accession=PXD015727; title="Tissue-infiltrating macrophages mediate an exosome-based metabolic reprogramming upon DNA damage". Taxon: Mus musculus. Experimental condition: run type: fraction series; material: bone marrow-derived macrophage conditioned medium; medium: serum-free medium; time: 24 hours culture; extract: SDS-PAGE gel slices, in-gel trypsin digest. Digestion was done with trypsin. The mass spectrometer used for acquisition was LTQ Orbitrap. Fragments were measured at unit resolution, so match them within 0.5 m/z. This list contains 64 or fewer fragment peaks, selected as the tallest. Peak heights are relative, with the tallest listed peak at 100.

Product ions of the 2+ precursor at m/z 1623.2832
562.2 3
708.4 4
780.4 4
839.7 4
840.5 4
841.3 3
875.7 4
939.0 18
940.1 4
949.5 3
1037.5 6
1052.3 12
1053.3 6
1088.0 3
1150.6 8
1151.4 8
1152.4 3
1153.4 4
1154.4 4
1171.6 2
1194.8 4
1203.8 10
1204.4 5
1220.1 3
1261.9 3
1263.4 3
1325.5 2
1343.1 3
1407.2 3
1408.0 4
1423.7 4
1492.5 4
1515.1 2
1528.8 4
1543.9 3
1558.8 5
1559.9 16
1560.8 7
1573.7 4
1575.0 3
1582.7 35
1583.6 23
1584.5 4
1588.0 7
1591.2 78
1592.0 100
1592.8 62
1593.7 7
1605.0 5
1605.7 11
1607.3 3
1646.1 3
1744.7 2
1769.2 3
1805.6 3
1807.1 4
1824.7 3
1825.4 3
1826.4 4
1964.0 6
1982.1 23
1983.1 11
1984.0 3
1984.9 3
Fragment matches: 949.5 (y9); 1528.8 (y28++); 1423.7 (b12); 1964.0 (y19-NH3)
Hits:
  (ac)-M(ox)DEEYDVIVLGTGLTEC(cam)ILSGIM(ox)SVNGKK, probability 0.90
Mods: acetylation on the N-terminus, oxidation on M1, carbamidomethylation on C17 and oxidation on M23
Elemental formula: C138H229N33O50S3
Theoretical neutral mass: 3244.5553 Da
Explained intensity: 3%
Bond coverage: 3 of 28
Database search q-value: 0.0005
From protein: Rab GDP dissociation inhibitor alpha (Gdi1, P50396)
Residues: 1-29
Taxon: Mus musculus
Measured neutral mass: 3244.552 Da
Residues whose order the peaks leave open: D2-T12, G13-S20, G21-K29